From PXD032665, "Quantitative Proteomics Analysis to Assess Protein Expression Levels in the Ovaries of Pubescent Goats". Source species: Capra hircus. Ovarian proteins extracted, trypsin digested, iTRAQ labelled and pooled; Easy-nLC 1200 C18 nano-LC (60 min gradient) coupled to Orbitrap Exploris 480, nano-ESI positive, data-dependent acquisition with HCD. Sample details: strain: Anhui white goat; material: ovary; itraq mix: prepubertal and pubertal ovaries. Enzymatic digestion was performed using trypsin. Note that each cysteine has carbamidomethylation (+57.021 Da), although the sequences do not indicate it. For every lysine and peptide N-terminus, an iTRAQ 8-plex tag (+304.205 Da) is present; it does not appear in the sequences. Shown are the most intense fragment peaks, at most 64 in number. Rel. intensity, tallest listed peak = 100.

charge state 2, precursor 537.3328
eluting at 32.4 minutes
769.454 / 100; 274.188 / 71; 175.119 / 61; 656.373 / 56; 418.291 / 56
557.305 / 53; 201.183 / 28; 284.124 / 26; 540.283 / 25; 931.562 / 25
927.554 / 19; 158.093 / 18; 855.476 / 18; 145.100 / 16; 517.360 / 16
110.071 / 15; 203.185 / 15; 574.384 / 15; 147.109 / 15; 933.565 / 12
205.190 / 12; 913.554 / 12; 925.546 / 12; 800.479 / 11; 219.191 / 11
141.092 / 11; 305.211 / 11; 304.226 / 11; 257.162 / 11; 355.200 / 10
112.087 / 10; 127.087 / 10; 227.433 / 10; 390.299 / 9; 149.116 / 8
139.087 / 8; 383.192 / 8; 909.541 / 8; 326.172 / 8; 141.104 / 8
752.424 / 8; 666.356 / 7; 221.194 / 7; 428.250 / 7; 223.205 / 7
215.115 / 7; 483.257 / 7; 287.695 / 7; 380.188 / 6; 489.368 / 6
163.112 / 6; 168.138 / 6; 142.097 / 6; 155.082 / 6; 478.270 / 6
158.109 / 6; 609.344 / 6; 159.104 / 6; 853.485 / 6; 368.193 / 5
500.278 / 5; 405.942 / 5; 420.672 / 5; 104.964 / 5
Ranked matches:
* LVGPEVR (prob. 95%)
Formula: C41[13C]7H84N13[15N]O13
Share of listed intensity explained: 50%
Bonds covered: 5 of 6
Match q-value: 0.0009
Species: Capra hircus
Precursor neutral mass: 1072.651 Da
Order not shown by the fragments: P4-E5
Labelled peaks:
769.454 / 100 = unassigned; 274.188 / 71 = y2; 175.119 / 61 = y1; 656.373 / 56 = y6; 418.291 / 56 = b1
557.305 / 53 = y5; 201.183 / 28 = unassigned; 284.124 / 26 = GPE internal; 540.283 / 25 = y5-NH3; 931.562 / 25 = unassigned
927.554 / 19 = unassigned; 158.093 / 18 = y1-NH3; 855.476 / 18 = unassigned; 145.100 / 16 = unassigned; 517.360 / 16 = b2
110.071 / 15 = unassigned; 203.185 / 15 = unassigned; 574.384 / 15 = b3; 147.109 / 15 = unassigned; 933.565 / 12 = unassigned
205.190 / 12 = unassigned; 913.554 / 12 = unassigned; 925.546 / 12 = unassigned; 800.479 / 11 = b5; 219.191 / 11 = unassigned
141.092 / 11 = unassigned; 305.211 / 11 = intact tag; 304.226 / 11 = unassigned; 257.162 / 11 = y2-NH3; 355.200 / 10 = unassigned
112.087 / 10 = immonium R-NH3; 127.087 / 10 = GP-CO internal; 227.433 / 10 = unassigned; 390.299 / 9 = a1; 149.116 / 8 = unassigned
139.087 / 8 = unassigned; 383.192 / 8 = VGPE internal; 909.541 / 8 = unassigned; 326.172 / 8 = PEV internal; 141.104 / 8 = unassigned
752.424 / 8 = unassigned; 666.356 / 7 = unassigned; 221.194 / 7 = unassigned; 428.250 / 7 = unassigned; 223.205 / 7 = unassigned
215.115 / 7 = unassigned; 483.257 / 7 = y4-NH3; 287.695 / 7 = unassigned; 380.188 / 6 = unassigned; 489.368 / 6 = a2
163.112 / 6 = unassigned; 168.138 / 6 = unassigned; 142.097 / 6 = unassigned; 155.082 / 6 = GP internal; 478.270 / 6 = unassigned
158.109 / 6 = unassigned; 609.344 / 6 = unassigned; 159.104 / 6 = unassigned; 853.485 / 6 = unassigned; 368.193 / 5 = unassigned
500.278 / 5 = y4; 405.942 / 5 = unassigned; 420.672 / 5 = unassigned; 104.964 / 5 = unassigned